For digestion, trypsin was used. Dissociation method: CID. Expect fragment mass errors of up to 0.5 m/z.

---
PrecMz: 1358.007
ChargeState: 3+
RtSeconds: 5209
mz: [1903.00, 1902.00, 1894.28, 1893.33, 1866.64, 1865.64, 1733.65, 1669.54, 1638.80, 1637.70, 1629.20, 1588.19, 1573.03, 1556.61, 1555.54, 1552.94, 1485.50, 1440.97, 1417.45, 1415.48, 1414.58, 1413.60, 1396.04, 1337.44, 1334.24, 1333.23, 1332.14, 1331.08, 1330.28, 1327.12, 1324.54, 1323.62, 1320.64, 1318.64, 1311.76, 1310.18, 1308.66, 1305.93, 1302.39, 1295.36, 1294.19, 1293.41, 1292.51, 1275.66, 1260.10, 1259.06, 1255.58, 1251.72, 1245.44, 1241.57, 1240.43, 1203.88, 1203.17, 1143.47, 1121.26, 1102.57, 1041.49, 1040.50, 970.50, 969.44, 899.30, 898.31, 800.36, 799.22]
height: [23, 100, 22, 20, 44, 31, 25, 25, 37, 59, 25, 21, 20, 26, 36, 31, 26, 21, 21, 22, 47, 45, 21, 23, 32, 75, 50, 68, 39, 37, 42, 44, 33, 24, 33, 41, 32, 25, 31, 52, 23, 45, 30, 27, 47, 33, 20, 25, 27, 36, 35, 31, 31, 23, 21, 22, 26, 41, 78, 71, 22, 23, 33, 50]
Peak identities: [(799.22, "y7"), (898.31, "y8"), (969.44, "y9"), (1040.50, "y10"), (1240.43, "y12"), (1311.76, "y13"), (1259.06, "y23 2+"), (1330.28, "y25 2+"), (1413.60, "b13"), (1555.54, "b15"), (1203.17, "b22 2+"), (1260.10, "b23 2+"), (1588.19, "b30 2+"), (1637.70, "b31 2+"), (1865.64, "b35 2+"), (800.36, "y7 isotope"), (1041.49, "y10 isotope"), (1414.58, "b13 isotope"), (1556.61, "b15 isotope")]
Rank 1: DKAPGQLEC[Carbamidomethyl]ETAIAALNSC[Trioxidation]LRDLDQASLAAVSQQLAPR
Chance of being right: 30%
Alternative assignments: none in contention
Neutral mass: 4070.999 Da